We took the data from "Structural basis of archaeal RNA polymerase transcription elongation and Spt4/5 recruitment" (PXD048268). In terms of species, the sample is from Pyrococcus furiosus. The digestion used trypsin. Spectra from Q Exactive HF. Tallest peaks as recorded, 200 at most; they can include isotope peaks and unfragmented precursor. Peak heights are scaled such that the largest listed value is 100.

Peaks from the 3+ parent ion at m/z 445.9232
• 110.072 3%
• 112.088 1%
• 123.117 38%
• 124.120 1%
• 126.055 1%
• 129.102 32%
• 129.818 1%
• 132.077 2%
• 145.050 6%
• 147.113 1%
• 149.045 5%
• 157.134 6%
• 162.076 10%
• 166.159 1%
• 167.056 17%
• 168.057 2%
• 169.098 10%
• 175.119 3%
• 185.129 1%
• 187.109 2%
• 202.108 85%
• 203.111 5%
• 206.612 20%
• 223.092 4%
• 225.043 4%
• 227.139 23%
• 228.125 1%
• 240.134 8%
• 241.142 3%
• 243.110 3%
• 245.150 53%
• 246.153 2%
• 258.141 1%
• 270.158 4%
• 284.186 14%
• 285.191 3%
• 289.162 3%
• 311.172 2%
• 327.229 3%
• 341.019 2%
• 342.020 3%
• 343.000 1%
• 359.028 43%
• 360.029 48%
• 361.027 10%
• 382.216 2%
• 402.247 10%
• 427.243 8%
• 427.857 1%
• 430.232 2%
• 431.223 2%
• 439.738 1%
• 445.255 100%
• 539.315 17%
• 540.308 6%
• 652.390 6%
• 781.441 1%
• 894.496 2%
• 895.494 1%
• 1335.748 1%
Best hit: EKAINQLHINR [fairly confident]
Modifications: none | Theoretical neutral mass: 1334.7419 Da | Protein match: tRNA-splicing endonuclease (endA, Q8U429) | Protein positions: 19-29 | Species: Pyrococcus furiosus | Residues the ladder does not order: E1-K2, A3-I4, N5-Q6
Matched peaks: 110.072 -> H immonium; 112.088 -> R-17 immonium; 175.119 -> y1; 240.134 -> b2-18; 258.141 -> b2; 270.158 -> y4^2; 289.162 -> y2; 311.172 -> b3-18; 382.216 -> y6-17^2; 402.247 -> y3; 539.315 -> y4; 652.390 -> y5; 894.496 -> y7; 895.494 -> y7 13C; 1335.748 -> p